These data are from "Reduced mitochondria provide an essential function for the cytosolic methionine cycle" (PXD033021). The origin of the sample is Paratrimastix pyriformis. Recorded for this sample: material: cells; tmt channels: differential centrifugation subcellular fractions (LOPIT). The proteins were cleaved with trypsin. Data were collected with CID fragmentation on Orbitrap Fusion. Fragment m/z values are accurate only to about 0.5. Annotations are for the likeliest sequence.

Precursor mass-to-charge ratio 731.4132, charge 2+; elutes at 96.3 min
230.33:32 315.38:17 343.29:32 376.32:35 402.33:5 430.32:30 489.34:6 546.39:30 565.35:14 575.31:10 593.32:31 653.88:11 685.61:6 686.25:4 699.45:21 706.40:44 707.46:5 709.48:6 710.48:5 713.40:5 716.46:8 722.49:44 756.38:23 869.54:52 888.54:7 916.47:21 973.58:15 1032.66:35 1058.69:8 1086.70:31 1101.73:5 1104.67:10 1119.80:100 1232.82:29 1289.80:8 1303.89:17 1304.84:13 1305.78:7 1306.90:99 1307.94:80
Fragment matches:
a1 315.38
b1 343.29
y1 376.32
a2 402.33
b2 430.32
y2 489.34
y3 546.39
a3 565.35
b3-H2O 575.31
b3 593.32
y4 706.40
y4 13C 707.46
parent-H2O 2+ 722.49
b4 756.38
y5 869.54
a5 888.54
b5 916.47
b6 973.58
y6 1032.66
b7 1086.70
y7-H2O 1101.73
y7 1119.80
Hits:
1. (+229.16)-LSYYC(+57.02)GLK(+229.16) | 99%
Molecular formula: C62[13C]8H110N12[15N]2O17S | Explained intensity: 61% | From protein: Narbonolide/10-deoxymethynolide synthase PikA1 (PAPYR_8948, A0ABQ8U9J5) | Neutral mass: 1460.812 Da | Stretches of unproven order: none